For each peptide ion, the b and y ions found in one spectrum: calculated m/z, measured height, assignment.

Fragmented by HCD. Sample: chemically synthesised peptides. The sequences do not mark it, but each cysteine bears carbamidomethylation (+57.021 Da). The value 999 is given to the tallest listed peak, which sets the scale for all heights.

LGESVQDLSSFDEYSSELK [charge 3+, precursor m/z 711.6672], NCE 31
147.113 | 582 [y(1)]
171.113 | 397 [b(2)]
260.197 | 455 [y(2)]
300.155 | 218 [b(3)]
387.187 | 258 [b(4)]
428.208 | 6 [y(7)^2+]
476.271 | 333 [y(4)]
486.256 | 185 [b(5)]
559.256 | 38 [y(9)^2+]
563.304 | 591 [y(5)]
614.314 | 154 [b(6)]
702.830 | 66 [y(12)^2+]
726.367 | 771 [y(6)]
729.341 | 523 [b(7)]
842.425 | 254 [b(8)]
855.409 | 344 [y(7)]
970.436 | 999 [y(8)]
1010.455 | 11 [y(18)^2+]
1016.490 | 12 [b(10)]
1117.505 | 359 [y(9)]
1163.558 | 7 [b(11)]
1204.537 | 154 [y(10)]
1278.585 | 7 [b(12)]
1291.569 | 238 [y(11)]
1404.653 | 6 [y(12)]
1407.627 | 43 [b(13)]
1519.680 | 14 [y(13)]

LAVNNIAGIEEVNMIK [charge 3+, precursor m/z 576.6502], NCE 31
147.113 | 999 [y(1)]
185.128 | 236 [b(2)]
260.197 | 167 [y(2)]
302.678 | 18 [y(5)^2+]
391.237 | 92 [y(3)]
398.240 | 148 [b(4)]
431.721 | 14 [y(7)^2+]
505.280 | 285 [y(4)]
512.283 | 765 [b(5)]
604.349 | 266 [y(5)]
625.367 | 202 [b(6)]
696.404 | 48 [b(7)]
733.391 | 388 [y(6)]
753.425 | 125 [b(8)]
862.434 | 743 [y(7)]
866.509 | 97 [b(9)]
975.518 | 13 [y(8)]
995.552 | 37 [b(10)]
1032.539 | 303 [y(9)]
1103.577 | 244 [y(10)]
1124.595 | 29 [b(11)]

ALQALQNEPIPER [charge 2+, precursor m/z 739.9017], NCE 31
175.119 | 162 [y(1)]
185.128 | 188 [b(2)]
304.162 | 16 [y(2)]
313.187 | 423 [b(3)]
384.224 | 350 [b(4)]
401.214 | 590 [y(3)]
491.751 | 3 [y(8)^2+]
497.308 | 72 [b(5)]
514.298 | 21 [y(4)]
548.293 | 14 [y(9)^2+]
611.351 | 437 [y(5)]
625.367 | 24 [b(6)]
647.841 | 4 [y(11)^2+]
704.383 | 12 [y(12)^2+]
739.410 | 999 [b(7)]
740.394 | 672 [y(6)]
854.437 | 288 [y(7)]
868.452 | 23 [b(8)]
982.495 | 359 [y(8)]
1078.589 | 8 [b(10)]
1095.579 | 265 [y(9)]
1166.616 | 265 [y(10)]
1175.642 | 2 [b(11)]
1294.675 | 47 [y(11)]
1304.684 | 2 [b(12)]

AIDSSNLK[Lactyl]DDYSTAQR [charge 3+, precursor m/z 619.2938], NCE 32
175.119 | 999 [y(1)]
185.128 | 333 [b(2)]
300.155 | 136 [b(3)]
303.178 | 103 [y(2)]
363.182 | 28 [y(6)^2+]
374.215 | 194 [y(3)]
387.187 | 51 [b(4)]
474.219 | 107 [b(5)]
475.262 | 413 [y(4)]
562.294 | 631 [y(5)]
578.267 | 7 [y(9)^2+]
588.262 | 95 [b(6)]
634.810 | 16 [y(10)^2+]
701.346 | 148 [b(7)]
725.358 | 220 [y(6)]
777.352 | 4 [b(14)^2+]
840.385 | 76 [y(7)]
901.463 | 4 [b(8)]
955.412 | 373 [y(8)]
1131.516 | 5 [b(10)]
1155.528 | 113 [y(9)]

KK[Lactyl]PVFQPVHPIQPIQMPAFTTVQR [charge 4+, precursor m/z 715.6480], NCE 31
175.119 | 231 [y(1)]
213.639 | 8 [b(3)^2+]
303.178 | 4 [y(2)]
329.218 | 470 [b(2)]
376.208 | 87 [y(6)^2+]
400.737 | 64 [b(6)^2+]
426.271 | 11 [b(3)]
449.263 | 69 [b(7)^2+]
460.253 | 350 [y(8)^2+]
491.286 | 280 [b(12)^3+]
503.294 | 158 [y(4)]
523.636 | 28 [b(13)^3+]
525.340 | 48 [b(4)]
525.774 | 50 [y(9)^2+]
604.341 | 306 [y(5)]
615.853 | 15 [b(10)^2+]
672.395 | 328 [b(11)^2+]
687.375 | 75 [y(18)^3+]
694.871 | 61 [y(12)^2+]
736.425 | 999 [b(12)^2+]
751.410 | 304 [y(6)]
784.951 | 55 [b(13)^2+]
822.447 | 113 [y(7)]
841.493 | 118 [b(14)^2+]
897.519 | 35 [b(7)]
905.522 | 287 [b(15)^2+]
919.500 | 898 [y(8)]
932.499 | 62 [y(16)^2+]
971.043 | 49 [b(16)^2+]
996.588 | 26 [b(8)]
1030.559 | 16 [y(18)^2+]
1050.540 | 186 [y(9)]
1055.088 | 23 [b(18)^2+]
1133.647 | 94 [b(9)]
1178.599 | 178 [y(10)]
1343.783 | 43 [b(11)]
1471.842 | 25 [b(12)]
1516.794 | 8 [y(13)]

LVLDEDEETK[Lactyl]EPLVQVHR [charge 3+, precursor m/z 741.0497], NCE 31
175.119 | 587 [y(1)]
213.160 | 964 [b(2)]
312.178 | 195 [y(2)]
326.244 | 26 [b(3)]
376.232 | 23 [y(6)^2+]
411.246 | 208 [y(3)]
424.759 | 254 [y(7)^2+]
441.271 | 54 [b(4)]
539.305 | 428 [y(4)]
638.373 | 310 [y(5)]
639.862 | 63 [y(10)^2+]
685.340 | 215 [b(6)]
704.383 | 47 [y(11)^2+]
751.457 | 122 [y(6)]
826.418 | 29 [y(13)^2+]
848.510 | 999 [y(7)]
890.939 | 202 [y(14)^2+]
948.453 | 207 [y(15)^2+]
977.553 | 431 [y(8)]
1004.995 | 108 [y(16)^2+]
1044.473 | 7 [b(9)]
1177.669 | 212 [y(9)]
1278.716 | 99 [y(10)]
1373.632 | 40 [b(11)]
1407.759 | 11 [y(11)]
1470.685 | 12 [b(12)]

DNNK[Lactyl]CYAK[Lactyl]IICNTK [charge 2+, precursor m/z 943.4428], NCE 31
147.113 | 290 [y(1)]
230.077 | 637 [b(2)]
248.160 | 254 [y(2)]
344.120 | 651 [b(3)]
362.203 | 494 [y(3)]
544.236 | 999 [b(4)]
569.745 | 66 [b(8)^2+]
704.267 | 34 [b(5)]
870.390 | 341 [b(13)^2+]
885.929 | 23 [y(13)^2+]
1656.808 | 56 [y(12)]